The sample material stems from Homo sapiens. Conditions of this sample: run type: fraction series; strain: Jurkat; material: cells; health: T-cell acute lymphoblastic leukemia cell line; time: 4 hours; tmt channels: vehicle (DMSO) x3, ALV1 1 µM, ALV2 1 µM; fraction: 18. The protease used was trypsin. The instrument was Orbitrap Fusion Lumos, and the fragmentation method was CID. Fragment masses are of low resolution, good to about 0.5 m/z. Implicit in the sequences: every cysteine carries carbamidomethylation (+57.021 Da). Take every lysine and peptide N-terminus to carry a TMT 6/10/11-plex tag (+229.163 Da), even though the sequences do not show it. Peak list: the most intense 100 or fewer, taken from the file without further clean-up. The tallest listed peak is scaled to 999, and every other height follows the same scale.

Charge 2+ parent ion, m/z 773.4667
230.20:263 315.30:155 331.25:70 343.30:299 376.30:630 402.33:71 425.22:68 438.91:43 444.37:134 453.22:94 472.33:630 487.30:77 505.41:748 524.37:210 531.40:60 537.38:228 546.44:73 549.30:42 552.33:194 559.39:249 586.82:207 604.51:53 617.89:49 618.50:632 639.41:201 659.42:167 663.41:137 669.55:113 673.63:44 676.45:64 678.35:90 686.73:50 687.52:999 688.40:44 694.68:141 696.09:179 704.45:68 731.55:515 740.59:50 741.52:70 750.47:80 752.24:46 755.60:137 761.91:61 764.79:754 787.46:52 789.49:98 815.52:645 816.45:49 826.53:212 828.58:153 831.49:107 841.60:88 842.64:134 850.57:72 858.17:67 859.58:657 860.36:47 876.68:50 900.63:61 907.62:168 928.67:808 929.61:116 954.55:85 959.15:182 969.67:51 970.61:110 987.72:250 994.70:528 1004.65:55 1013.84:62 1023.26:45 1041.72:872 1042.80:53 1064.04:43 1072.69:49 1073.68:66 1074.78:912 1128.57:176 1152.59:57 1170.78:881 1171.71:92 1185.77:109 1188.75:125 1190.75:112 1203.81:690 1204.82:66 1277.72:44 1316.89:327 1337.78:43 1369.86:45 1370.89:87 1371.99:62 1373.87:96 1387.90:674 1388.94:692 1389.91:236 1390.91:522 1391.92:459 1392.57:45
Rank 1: LESQQLIEK
Confidence: 0.99
Modified residues: only the fixed ones; Calculated mass: 1544.9180 Da; Error: +0.6 ppm; Explained intensity: 57%; Cleavages seen: 8 of 8; Protein match: Kinesin-like protein KIF15 (KIF15, Q9NS87); Species: Homo sapiens; Measured neutral mass: 1544.919 Da
Annotation:
315.30  a1
343.30  b1
376.30  y1
444.37  a2
472.33  b2
487.30  y2-H2O
505.41  y2
531.40  a3
559.39  b3
618.50  y3
669.55  b4-H2O
687.52  b4
688.40  b4 iso1
731.55  y4
764.79  prec-H2O^2+
815.52  b5
816.45  b5 iso1
841.60  y5-H2O
842.64  y5-NH3
859.58  y5
900.63  a6
928.67  b6
929.61  b6 iso1
969.67  y6-H2O
987.72  y6
1041.72  b7
1042.80  b7 iso1
1074.78  y7
1170.78  b8
1171.71  b8 iso1
1185.77  y8-H2O
1203.81  y8
1204.82  y8 iso1